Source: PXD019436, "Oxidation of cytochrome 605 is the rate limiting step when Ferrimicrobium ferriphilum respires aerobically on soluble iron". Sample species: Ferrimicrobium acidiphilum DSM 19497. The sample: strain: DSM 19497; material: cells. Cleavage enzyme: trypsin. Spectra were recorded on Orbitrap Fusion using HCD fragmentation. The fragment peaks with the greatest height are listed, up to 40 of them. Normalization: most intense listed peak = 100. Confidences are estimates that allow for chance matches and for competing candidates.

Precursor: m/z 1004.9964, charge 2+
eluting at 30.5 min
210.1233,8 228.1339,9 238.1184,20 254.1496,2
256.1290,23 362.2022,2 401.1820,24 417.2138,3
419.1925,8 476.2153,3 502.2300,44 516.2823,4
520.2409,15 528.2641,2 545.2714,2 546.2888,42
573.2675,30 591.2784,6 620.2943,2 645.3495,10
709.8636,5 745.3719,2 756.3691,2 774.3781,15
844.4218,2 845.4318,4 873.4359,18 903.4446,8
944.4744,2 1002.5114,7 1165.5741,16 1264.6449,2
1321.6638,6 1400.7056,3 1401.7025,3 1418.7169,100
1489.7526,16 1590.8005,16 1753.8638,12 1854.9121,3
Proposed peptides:
* [+57.0215]-PTYTAPGVYVEEVPSSQK (0.65)
* none of these (0.35)
Ion assignments:
- y3, 362.2022
- y5, 546.2888
- y8, 903.4446
- y9, 1002.5114
- y10, 1165.5741
- y11, 1264.6449
- y12, 1321.6638
- y13, 1418.7169
- y13++, 709.8636
- y14, 1489.7526
- y15, 1590.8005
- y16, 1753.8638
- y17, 1854.9121
- b2, 256.1290
- b3, 419.1925
- b4, 520.2409
- b5, 591.2784
- b8, 844.4218
- y13-H2O, 1400.7056
- y13-NH3, 1401.7025
- b2-H2O, 238.1184
- b3-H2O, 401.1820
- b4-H2O, 502.2300
- b5-H2O, 573.2675
- a2, 228.1339
- int. PGV, 254.1496
- int. PGVY, 417.2138
- int. PGVYV, 516.2823